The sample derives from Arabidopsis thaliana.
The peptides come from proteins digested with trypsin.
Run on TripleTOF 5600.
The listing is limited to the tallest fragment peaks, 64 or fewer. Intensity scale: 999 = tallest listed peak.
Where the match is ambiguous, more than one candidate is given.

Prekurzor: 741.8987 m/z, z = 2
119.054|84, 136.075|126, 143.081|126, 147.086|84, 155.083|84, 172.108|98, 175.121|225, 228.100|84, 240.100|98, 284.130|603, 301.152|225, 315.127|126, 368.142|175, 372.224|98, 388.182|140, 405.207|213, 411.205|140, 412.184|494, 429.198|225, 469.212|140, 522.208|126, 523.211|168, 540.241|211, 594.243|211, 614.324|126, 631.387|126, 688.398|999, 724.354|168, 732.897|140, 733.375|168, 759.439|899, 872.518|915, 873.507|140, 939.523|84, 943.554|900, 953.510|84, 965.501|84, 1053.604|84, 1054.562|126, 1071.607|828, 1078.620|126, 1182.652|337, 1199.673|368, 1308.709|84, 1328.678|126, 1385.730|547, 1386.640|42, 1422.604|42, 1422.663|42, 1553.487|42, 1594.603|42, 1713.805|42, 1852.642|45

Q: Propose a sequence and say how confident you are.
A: {"PGEQQALAGIITER": 0.99}

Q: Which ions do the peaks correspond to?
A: 155.083 -> b(2); 175.121 -> y(1); 315.127 -> int. GEQ; 388.182 -> y(3)-NH3; 405.207 -> y(3); 412.184 -> b(4); 523.211 -> b(5)-NH3; 540.241 -> b(5); 594.243 -> b(6)-NH3; 631.387 -> y(5); 688.398 -> y(6); 724.354 -> b(7); 732.897 -> p-H2O++; 733.375 -> p-NH3++; 759.439 -> y(7); 872.518 -> y(8); 943.554 -> y(9); 965.501 -> b(10); 1053.604 -> y(10)-H2O; 1071.607 -> y(10); 1182.652 -> y(11)-NH3; 1199.673 -> y(11); 1385.730 -> y(13)

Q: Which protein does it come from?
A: CBS domain-containing protein CBSX3, mitochondrial (CBSX3, Q9LEV3), residues 101 to 114; the same sequence is also encoded elsewhere (other genes: 2).

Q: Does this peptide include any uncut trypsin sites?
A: The peptide contains none.

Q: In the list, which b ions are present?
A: b2, b4, b5, b7 and b10.